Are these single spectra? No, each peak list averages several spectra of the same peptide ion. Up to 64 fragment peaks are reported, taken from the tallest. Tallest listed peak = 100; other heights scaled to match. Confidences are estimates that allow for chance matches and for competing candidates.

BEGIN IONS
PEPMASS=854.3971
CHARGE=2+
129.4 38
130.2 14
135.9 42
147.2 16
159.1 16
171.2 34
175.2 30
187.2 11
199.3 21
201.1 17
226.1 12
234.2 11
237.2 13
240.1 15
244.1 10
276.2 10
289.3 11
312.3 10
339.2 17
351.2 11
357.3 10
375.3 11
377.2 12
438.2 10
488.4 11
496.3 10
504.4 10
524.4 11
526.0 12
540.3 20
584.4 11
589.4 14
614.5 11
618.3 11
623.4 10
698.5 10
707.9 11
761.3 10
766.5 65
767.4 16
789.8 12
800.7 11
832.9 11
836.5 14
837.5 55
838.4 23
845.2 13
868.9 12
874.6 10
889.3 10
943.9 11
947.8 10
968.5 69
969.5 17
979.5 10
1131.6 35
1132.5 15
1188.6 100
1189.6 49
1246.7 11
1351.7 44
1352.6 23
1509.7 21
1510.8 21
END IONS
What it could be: {"VVGTYGYMAPEYAMR": 0.99}
PTMs: none
Formula: C77H114N18O22S2
Calculated mass: 1706.7796 Da
Matched intensity: 56%
Bond coverage: 10 of 14
Order taken from the database: G3-T4, P10-E11, A13-M14
Fragment ions: a2 at 171.2, y1 at 175.2, b2 at 199.3, b4-H2O at 339.2, b4 at 357.3, y3 at 377.2, y4 at 540.3, y6 at 766.5, y6 isotope at 767.4, y7 at 837.5, y7 isotope at 838.4, y8 at 968.5, y8 isotope at 969.5, y9 at 1131.6, y9 isotope at 1132.5, y10 at 1188.6, y10 isotope at 1189.6, y11 at 1351.7, y11 isotope at 1352.6, y13 at 1509.7, y13 isotope at 1510.8

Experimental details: The sample analysed here came from Zea mays. The method of fragmentation was HCD. Expect fragment mass errors of up to 0.5 m/z.